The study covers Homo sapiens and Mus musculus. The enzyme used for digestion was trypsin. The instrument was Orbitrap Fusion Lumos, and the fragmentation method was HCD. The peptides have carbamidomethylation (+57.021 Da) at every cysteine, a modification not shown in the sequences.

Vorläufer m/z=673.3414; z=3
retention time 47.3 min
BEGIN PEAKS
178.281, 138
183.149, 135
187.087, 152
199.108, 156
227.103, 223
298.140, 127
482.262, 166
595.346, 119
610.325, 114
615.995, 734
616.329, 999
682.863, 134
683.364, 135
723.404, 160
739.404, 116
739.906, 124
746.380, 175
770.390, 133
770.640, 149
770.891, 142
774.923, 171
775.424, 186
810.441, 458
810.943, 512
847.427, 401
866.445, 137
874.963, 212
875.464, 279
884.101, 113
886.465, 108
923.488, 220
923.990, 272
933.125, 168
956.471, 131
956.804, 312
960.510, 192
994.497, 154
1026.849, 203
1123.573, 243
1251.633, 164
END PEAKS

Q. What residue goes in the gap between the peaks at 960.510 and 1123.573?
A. The distance between the peaks is 163.063, which fits the residue mass of tyrosine (Y), 163.063.

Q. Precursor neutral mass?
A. By the relation M = (m/z − 1.00728) × 3, M is 2017.002 Da.

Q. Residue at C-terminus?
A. Lysine [K].

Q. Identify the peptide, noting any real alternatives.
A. GDPEAALIQYLTNEEARK
ID confidence: 99%

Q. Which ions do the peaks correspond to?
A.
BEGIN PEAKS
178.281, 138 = unknown
183.149, 135 = unknown
187.087, 152 = unknown
199.108, 156 = unknown
227.103, 223 = unknown
298.140, 127 = PEA internal
482.262, 166 = PEAAL internal
595.346, 119 = PEAALI internal
610.325, 114 = unknown
615.995, 734 = y16+++
616.329, 999 = y16+++ isotope
682.863, 134 = y11++
683.364, 135 = y11++ isotope
723.404, 160 = unknown
739.404, 116 = y12++
739.906, 124 = y12++ isotope
746.380, 175 = y6
770.390, 133 = unknown
770.640, 149 = unknown
770.891, 142 = unknown
774.923, 171 = y13++
775.424, 186 = y13++ isotope
810.441, 458 = y14++
810.943, 512 = y14++ isotope
847.427, 401 = y7
866.445, 137 = y15-NH3++
874.963, 212 = y15++
875.464, 279 = y15++ isotope
884.101, 113 = unknown
886.465, 108 = unknown
923.488, 220 = y16++
923.990, 272 = y16++ isotope
933.125, 168 = unknown
956.471, 131 = unknown
956.804, 312 = unknown
960.510, 192 = y8
994.497, 154 = unknown
1026.849, 203 = unknown
1123.573, 243 = y9
1251.633, 164 = y10
END PEAKS